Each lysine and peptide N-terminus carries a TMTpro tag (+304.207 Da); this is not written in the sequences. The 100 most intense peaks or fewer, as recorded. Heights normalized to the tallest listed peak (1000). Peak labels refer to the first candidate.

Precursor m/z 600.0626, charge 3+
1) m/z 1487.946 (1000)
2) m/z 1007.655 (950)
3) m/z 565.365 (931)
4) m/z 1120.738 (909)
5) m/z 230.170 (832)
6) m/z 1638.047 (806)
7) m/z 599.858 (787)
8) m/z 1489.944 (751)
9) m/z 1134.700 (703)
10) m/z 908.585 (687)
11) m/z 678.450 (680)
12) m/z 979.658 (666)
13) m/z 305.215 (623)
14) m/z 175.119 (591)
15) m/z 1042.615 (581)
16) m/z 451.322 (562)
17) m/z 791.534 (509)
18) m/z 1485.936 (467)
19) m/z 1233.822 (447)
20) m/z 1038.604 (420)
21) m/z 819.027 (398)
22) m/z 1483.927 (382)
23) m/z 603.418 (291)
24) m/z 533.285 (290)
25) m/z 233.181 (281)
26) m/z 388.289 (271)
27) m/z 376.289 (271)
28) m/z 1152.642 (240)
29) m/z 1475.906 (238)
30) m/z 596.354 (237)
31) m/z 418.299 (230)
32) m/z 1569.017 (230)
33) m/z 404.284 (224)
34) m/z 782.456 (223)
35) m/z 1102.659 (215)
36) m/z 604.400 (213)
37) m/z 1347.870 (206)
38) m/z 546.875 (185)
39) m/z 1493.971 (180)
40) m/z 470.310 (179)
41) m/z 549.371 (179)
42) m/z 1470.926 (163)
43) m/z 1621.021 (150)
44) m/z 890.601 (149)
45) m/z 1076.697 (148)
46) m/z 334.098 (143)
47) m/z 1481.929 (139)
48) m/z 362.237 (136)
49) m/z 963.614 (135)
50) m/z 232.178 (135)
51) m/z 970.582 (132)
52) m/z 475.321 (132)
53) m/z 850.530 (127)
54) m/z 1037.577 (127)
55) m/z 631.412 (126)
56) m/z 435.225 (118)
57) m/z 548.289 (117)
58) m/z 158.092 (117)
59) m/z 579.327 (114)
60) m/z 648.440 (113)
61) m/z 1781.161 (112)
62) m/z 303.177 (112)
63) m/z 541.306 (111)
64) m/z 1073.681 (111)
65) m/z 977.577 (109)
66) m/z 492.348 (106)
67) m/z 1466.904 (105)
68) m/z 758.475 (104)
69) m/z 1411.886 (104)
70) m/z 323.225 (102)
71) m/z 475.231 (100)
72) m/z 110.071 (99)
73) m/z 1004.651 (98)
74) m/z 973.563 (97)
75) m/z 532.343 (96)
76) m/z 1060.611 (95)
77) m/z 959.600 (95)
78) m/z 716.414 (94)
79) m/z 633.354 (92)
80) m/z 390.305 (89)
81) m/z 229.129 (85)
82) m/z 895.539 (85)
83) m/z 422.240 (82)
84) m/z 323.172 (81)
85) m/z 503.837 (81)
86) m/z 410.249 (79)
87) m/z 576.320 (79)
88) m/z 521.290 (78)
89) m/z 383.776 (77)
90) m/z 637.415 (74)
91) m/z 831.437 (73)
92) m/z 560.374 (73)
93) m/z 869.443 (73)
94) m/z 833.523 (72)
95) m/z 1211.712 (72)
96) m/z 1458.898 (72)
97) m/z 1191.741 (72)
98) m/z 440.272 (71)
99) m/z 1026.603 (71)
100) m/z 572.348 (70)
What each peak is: 305.22 intact tag, 362.24 b1, 451.32 y1, 565.37 y2, 678.45 y3, 791.53 y4, 890.60 y5, 908.59 b3, 979.66 a4, 1004.65 y6, 1007.66 b4, 1120.74 b5, 1233.82 b6, 1347.87 b7
ID: GKNVLINK (prob. 0.99)
PTMs: only the fixed ones | Chemical formula: C63[13C]21H147N15[15N]6O20 | Precursor mass error: +0.1 ppm | Intensity explained: 30% | Neutral mass: 1797.166 Da | Order not fixed by the main ion series: none

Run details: The analysed material came from Mus musculus. The peptides come from proteins digested with trypsin. Spectra from Orbitrap Fusion Lumos.